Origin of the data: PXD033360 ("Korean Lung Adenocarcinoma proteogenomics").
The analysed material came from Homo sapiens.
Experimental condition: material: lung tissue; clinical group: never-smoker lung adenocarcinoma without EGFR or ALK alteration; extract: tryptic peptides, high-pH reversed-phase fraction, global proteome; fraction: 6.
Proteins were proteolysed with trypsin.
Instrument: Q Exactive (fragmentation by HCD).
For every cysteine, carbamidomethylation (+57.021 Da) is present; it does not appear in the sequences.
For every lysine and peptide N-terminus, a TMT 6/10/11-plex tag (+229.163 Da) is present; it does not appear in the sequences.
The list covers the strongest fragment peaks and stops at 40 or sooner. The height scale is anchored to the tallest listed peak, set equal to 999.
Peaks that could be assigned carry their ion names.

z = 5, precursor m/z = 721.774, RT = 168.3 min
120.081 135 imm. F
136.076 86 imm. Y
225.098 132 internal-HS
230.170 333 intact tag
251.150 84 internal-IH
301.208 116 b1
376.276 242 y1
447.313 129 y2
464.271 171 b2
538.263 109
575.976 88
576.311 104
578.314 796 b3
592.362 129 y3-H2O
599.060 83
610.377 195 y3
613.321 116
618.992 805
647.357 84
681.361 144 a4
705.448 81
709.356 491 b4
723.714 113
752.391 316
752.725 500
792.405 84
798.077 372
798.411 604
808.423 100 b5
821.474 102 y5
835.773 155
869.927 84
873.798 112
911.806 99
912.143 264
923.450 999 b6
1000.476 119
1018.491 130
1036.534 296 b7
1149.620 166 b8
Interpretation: AYNMVDIIHSVVDEREFFEIM[Oxidation]PNYAK
Posterior probability: 90%
Could also be: none close
Mods: oxidation on M21
Formula: C158[13C]8H252N36[15N]2O47S2
Calculated mass: 3603.8148 Da
Bonds covered: 12 of 25
Source protein: Propionyl-CoA carboxylase beta chain, mitochondrial (PCCB, P05166)
Location: 313-338
Neutral mass: 3603.834 Da
Order not fixed by the main ion series: H9-M21, P22-N23